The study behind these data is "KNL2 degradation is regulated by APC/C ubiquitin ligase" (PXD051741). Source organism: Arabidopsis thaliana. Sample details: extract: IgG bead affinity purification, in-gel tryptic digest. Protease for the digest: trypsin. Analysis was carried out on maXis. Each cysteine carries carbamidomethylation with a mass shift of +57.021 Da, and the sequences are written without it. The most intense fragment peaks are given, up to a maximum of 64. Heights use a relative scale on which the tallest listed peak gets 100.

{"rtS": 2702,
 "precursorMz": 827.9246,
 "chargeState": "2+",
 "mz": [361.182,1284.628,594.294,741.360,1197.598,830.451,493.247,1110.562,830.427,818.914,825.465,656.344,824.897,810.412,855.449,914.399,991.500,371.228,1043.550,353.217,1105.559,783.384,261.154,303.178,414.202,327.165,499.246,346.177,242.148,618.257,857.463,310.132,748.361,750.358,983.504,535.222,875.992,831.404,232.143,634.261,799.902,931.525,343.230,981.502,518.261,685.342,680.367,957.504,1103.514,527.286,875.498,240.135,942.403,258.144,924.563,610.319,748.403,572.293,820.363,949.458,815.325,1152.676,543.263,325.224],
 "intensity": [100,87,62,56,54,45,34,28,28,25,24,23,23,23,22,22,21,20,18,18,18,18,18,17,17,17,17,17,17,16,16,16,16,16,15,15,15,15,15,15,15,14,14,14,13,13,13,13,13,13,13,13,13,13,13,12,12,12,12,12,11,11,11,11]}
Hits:
1. LGSISSQQIFTTMNK (99%)
Mods: none
Share of listed intensity explained: 35%
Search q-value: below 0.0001
Fragment assignments: 1284.628 (y11), 594.294 (y5), 741.360 (y6), 1197.598 (y10), 493.247 (y4), 1110.562 (y9), 818.914 (precursor-H2O++), 371.228 (b4), 1043.550 (b10-H2O), 353.217 (b4-H2O), 783.384 (b8-H2O), 261.154 (y2), 527.286 (b6-H2O), 240.135 (b3-H2O), 258.144 (b3)